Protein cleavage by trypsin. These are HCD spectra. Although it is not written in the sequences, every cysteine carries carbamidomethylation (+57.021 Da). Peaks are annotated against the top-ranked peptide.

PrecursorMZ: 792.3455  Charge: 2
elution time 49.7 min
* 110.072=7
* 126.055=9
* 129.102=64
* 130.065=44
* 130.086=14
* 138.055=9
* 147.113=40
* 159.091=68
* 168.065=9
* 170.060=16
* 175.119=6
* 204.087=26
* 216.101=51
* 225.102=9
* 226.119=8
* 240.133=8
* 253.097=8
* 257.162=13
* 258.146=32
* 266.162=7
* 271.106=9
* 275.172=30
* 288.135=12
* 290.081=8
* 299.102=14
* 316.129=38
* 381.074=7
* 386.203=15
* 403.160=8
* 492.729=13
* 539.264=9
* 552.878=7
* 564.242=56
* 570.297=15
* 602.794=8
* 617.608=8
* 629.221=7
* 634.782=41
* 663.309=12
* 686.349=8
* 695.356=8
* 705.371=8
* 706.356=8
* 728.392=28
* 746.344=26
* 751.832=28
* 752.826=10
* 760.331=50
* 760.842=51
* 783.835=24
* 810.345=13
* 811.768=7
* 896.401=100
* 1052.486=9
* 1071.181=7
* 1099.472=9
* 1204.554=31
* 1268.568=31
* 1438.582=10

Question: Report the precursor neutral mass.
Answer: Take the m/z, subtract 1.00728, multiply what remains by 2, and you get 1582.676 Da.

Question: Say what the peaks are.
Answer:
129.102	y1-H2O
130.086	y1-NH3
147.113	y1
159.091	imm. W
257.162	y2-H2O
258.146	y2-NH3
275.172	y2
288.135	a2
316.129	b2
386.203	y3-H2O
403.160	b3
564.242	y4
629.221	b5-NH3
634.782	y10^2
663.309	y5
746.344	y6-CH4SO
783.835	prec-NH3^2
810.345	y6
1052.486	y8
1204.554	y10-CH4SO
1268.568	y10

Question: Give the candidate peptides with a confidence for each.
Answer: WESENKM[+15.9949]VCEQK - 0.99

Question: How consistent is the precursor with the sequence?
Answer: Calculated m/z 792.3451 implies an error of +0.5 ppm.

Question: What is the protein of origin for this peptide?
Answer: Cellular retinoic acid-binding protein 2 (CRABP2, P29373), residues 88 to 99.

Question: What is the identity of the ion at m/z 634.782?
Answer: That peak, m/z 634.782, is y10^2: the last 10 residues (SENKMVCEQK), charge 2+.